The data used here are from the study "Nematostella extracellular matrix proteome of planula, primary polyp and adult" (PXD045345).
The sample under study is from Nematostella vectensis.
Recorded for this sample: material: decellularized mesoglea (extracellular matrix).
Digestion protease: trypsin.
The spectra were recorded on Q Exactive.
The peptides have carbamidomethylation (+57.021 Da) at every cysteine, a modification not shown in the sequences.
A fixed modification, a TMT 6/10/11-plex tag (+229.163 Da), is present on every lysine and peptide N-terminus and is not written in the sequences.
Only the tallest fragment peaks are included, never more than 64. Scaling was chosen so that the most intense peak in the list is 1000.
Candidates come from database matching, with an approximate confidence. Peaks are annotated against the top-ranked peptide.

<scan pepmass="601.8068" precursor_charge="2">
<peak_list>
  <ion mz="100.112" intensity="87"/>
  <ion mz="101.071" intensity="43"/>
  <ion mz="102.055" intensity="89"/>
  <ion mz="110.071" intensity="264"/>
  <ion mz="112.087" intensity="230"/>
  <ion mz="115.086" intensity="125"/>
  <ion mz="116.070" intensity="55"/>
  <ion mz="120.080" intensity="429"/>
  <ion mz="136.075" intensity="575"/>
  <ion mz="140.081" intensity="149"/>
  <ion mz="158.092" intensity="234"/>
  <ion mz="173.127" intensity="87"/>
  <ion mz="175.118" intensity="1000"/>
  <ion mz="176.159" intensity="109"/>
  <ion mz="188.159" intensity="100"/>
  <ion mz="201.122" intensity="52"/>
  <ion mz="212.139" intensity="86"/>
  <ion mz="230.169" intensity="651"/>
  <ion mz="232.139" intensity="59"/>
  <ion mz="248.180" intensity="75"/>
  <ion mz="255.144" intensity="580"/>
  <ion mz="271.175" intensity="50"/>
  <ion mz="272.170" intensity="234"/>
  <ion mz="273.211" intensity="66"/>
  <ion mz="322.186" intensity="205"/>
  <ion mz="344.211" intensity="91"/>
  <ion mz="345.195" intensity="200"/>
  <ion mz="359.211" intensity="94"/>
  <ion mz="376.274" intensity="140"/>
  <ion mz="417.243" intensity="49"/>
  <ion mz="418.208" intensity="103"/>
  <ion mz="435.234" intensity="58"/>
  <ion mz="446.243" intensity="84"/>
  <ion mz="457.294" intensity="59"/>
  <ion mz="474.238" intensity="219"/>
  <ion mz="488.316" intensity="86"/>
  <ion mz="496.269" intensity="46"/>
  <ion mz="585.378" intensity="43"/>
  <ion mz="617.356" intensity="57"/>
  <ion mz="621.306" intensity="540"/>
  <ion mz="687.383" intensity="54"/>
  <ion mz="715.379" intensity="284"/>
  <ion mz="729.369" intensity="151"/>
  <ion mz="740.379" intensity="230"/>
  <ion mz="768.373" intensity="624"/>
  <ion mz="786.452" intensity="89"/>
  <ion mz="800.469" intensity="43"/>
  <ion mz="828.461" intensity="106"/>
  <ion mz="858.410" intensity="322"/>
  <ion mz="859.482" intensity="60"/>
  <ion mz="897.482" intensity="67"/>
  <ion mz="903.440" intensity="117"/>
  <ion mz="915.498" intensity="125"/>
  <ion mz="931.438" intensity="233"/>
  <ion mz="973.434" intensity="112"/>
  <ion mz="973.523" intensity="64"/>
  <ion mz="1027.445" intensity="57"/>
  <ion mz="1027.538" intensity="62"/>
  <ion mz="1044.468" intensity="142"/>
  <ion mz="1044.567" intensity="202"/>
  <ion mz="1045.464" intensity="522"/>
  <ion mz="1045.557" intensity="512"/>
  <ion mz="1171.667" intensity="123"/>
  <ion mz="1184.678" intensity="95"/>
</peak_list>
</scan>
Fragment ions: 102.055 E immonium, 112.087 R-17 immonium, 120.080 F immonium, 136.075 Y immonium, 158.092 y1-17, 175.118 y1, 230.169 intact tag, 255.144 y2-17, 272.170 y2, 345.195 b1, 418.208 y3-17, 435.234 y3, 446.243 a2, 474.238 b2, 621.306 b3, 729.369 y5, 740.379 a4, 768.373 b4, 858.410 y6, 903.440 a5, 931.438 b5
Peptide: DEFFYPR
Posterior probability: 99%
Alternative assignments: n/a
Theoretical neutral mass: 1201.5971 Da | Error: +1.6 ppm | Matched intensity: 58% | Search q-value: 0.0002 | Species: Nematostella vectensis | Observed mass: 1201.599 Da